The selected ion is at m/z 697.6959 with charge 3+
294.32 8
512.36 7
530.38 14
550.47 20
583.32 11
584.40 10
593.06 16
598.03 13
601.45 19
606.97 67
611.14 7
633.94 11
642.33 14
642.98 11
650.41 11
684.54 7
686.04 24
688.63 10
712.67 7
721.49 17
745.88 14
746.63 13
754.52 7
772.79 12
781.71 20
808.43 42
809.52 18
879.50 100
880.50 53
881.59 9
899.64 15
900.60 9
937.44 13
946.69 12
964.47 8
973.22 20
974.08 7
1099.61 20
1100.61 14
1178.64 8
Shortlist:
- SITDLAGNVNNIASADQIFK	99%
Modifications: none
Precursor error: +0.7 ppm
Explained intensity: 78%
Backbone bonds with an ion: 10 of 19
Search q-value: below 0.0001
Residues the ladder does not order: S1-L5, G7-V9, D16-I18
Ions assigned:
294.32  y2+
512.36  b5-H2O+
530.38  b5+
550.47  b11++
583.32  b6-H2O+
598.03  b12-H2O++
601.45  b6+
606.97  b12++
611.14  y11++
642.33  b13++
650.41  y5+
686.04  b14++
712.67  b15-H2O++
721.49  y6+
745.88  y14++
754.52  b8-H2O+
781.71  y15++
808.43  y7+
809.52  y7+ M+1
879.50  y8+
880.50  y8+ M+1
899.64  b18++
973.22  b19++
1099.61  b11+
1100.61  b11+ M+1

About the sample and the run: Species in the dataset: Bathymodiolus thermophilus and Bathymodiolus azoricus. Sample conditions: material: gill tissue. Enzyme: trypsin. Expect fragment mass errors of up to 0.5 m/z.